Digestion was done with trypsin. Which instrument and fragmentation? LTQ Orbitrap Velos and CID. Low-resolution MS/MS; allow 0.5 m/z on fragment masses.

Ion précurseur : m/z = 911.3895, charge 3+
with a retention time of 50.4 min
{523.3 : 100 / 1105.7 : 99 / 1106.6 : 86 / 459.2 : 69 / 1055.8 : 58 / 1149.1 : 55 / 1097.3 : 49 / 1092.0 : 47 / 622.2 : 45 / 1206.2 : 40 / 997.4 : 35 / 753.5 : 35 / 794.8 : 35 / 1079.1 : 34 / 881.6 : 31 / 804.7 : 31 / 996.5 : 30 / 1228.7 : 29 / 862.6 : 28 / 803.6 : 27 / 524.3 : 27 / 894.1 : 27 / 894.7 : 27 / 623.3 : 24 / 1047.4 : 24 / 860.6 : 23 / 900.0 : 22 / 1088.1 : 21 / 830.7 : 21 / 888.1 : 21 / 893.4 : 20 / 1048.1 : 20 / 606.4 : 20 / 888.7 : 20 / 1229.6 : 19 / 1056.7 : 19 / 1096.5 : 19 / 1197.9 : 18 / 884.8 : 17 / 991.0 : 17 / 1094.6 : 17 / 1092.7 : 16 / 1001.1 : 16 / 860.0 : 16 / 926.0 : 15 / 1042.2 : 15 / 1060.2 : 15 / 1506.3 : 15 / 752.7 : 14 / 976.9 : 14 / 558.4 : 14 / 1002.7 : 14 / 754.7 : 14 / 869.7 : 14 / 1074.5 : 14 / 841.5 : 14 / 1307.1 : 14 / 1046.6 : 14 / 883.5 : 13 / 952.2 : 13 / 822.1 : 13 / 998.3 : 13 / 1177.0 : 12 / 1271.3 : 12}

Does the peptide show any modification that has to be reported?
Yes, modified as follows: oxidation on M23.

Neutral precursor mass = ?
Evaluating 3 × (m/z − 1.00728) gives 2731.147 Da.

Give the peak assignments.
523.3 = y4; 622.2 = y5 +V; 753.5 = y6 +M; 881.6 = y7 +Q; 996.5 = y8 +D; 1228.7 = y10 +TM; 752.7 = y12^2+ +FQ; 841.5 = b8; 803.6 = b15^2+; 1105.7 = b20^2+; 1149.1 = b21^2+ +S; 1206.2 = b22^2+ +N; 860.0 = b16-18^2+; 1055.8 = b19^2+ or b10; 524.3 = y4 iso1; 623.3 = y5 iso1; 754.7 = y6 iso1

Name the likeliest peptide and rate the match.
{"GEDSLTHTDVSSFQTMDQMVSNM(+15.99)R": "99%"}

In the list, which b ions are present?
b8, b15, b20, b21 and b22.

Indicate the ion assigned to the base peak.
The signal at m/z 523.3 corresponds to y4, namely the last 4 residues (SNMR), charge 1+.

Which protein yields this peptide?
Myeloid leukemia factor 1 (MLF1, P58340), residues 60 to 83.